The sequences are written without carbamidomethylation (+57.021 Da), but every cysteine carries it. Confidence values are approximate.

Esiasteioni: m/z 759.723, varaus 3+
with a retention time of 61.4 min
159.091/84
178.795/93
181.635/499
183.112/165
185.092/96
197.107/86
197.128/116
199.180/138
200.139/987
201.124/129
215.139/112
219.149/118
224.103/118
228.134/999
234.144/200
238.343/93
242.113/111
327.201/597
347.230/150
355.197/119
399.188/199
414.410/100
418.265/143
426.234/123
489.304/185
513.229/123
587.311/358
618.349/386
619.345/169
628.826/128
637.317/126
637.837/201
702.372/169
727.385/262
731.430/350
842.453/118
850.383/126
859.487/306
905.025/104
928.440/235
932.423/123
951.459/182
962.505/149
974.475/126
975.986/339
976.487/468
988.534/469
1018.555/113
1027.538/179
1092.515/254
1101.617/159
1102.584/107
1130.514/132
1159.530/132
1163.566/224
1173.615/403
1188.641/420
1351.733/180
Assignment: NIVPSVDNSYSLEQIEAALSK
P(correct): 99%
Mods: none
Molecular formula: C99H161N25O36
Calculated mass: 2276.1536 Da
Bond coverage: 12 of 20
Protein match: Ribonuclease T2-like (RNY1, Q02933)
Species: Saccharomyces cerevisiae
Neutral mass: 2276.147 Da
Residues the ladder does not order: N1-I2, P4-Y10, S20-K21
Fragment annotation:
* 234.144 = y2
* 347.230 = y3
* 418.265 = y4
* 489.304 = y5
* 618.349 = y6
* 731.430 = y7
* 859.487 = y8
* 988.534 = y9
* 1101.617 = y10
* 1188.641 = y11
* 975.986 = y18^2
* 228.134 = b2
* 327.201 = b3
* 201.124 = y4-NH3^2
* 842.453 = y8-NH3
* 1159.530 = b11-NH3
* 200.139 = a2
* 185.092 = internal PS
* 197.128 = internal VP
* 399.188 = internal PSVD
* 513.229 = internal PSVDN
* 976.487 = y18^2+i

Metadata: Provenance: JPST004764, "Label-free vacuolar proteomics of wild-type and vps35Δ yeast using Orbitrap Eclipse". The biological material was derived from Saccharomyces cerevisiae. Sample conditions: strain: BY4741; material: isolated vacuoles; genotype: wild type; time: stationary phase. The digesting enzyme was trypsin. Data were collected with HCD fragmentation on Orbitrap Eclipse.